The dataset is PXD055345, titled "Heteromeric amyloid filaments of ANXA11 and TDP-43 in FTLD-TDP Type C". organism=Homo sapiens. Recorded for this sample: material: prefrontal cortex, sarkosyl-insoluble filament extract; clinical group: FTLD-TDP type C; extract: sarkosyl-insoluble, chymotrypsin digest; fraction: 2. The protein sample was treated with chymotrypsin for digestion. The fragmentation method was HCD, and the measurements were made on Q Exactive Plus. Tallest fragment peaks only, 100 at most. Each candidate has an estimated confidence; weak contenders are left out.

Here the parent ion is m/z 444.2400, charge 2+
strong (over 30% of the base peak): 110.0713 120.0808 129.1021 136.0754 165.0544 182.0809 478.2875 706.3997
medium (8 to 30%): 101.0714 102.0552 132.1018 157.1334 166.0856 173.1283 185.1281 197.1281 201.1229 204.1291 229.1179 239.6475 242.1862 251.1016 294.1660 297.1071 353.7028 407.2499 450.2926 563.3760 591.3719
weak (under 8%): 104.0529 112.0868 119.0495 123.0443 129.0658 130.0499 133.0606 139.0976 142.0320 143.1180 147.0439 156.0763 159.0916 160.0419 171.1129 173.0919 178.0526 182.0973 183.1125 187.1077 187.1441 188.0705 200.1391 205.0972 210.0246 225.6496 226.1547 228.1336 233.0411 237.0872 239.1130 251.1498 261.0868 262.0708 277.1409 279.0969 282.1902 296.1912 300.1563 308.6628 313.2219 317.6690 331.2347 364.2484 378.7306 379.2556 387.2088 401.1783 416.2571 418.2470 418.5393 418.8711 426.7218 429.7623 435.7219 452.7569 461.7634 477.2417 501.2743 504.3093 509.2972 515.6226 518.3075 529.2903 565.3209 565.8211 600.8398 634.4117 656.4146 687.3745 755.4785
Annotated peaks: 182.08 y1 +Y | 297.11 y2 +D | 294.17 b2 +RH | 407.25 b3 +I | 478.29 b4 +A | 239.65 b4^2 | 591.37 b5 +L | 296.19 b5^2 | 706.40 b6 +D | 353.70 b6^2 | 279.10 y2-H2O | 277.14 b2-NH3 | 379.26 a3 | 450.29 a4 | 563.38 a5 | 435.72 precursor-NH3^2 | 300.16 int. ALD | 110.07 H immonium | 112.09 R-NH3 immonium | 136.08 Y immonium
Rank 1: RHIALDY 0.50; else RHLALDY 0.50